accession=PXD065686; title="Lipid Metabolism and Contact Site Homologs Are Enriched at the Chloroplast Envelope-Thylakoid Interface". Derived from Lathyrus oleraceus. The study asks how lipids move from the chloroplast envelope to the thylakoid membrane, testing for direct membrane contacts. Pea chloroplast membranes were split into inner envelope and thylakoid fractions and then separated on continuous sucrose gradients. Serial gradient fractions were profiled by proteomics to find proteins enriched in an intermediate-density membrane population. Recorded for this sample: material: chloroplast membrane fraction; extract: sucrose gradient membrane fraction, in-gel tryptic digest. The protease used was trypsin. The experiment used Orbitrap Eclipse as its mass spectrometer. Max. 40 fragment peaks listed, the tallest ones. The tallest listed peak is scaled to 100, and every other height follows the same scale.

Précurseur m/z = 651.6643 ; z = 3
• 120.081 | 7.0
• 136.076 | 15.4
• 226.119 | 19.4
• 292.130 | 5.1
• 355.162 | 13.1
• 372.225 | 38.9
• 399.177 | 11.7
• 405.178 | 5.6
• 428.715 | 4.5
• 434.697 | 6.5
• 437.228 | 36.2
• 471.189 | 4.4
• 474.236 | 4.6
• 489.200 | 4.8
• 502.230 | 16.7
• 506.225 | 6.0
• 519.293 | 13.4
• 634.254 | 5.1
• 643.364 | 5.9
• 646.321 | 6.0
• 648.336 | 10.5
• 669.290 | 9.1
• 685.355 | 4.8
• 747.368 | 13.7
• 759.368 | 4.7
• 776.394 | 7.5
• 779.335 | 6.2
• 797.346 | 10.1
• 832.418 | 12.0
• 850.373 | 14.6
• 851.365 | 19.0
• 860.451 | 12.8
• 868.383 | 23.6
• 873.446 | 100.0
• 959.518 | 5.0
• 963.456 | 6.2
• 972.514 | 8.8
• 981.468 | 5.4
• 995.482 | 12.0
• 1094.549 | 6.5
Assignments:
372.225  y3
519.293  y4
648.336  y5
776.394  y6
873.446  y7
437.228  y7²⁺
972.514  y8
405.178  b3
506.225  b4
669.290  b5
797.346  b6
868.383  b7
981.468  b8
759.368  y6-NH3
428.715  y7-NH3²⁺
489.200  b4-NH3
779.335  b6-H2O
850.373  b7-H2O
851.365  b7-NH3
963.456  b8-H2O
226.119  int. PQ
292.130  int. YQ
355.162  int. PQE
502.230  int. PQEF
120.081  F immonium
136.076  Y immonium
Ranked matches:
- QFETYQALVPQEFPQK | 99%
Modifications: none
Monoisotopic mass: 1951.9680 Da
Mass error: +1.6 ppm
Matched intensity: 79%
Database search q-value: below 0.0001
Precursor neutral mass: 1951.971 Da
Further peaks fit a co-eluting peptide: KAQVEEFYVITWESPK [z=3] - y5 646.321, b6 685.355, y6 747.368, b7 832.418, y7 860.451, y8 959.518, b8 995.482, b9 1094.549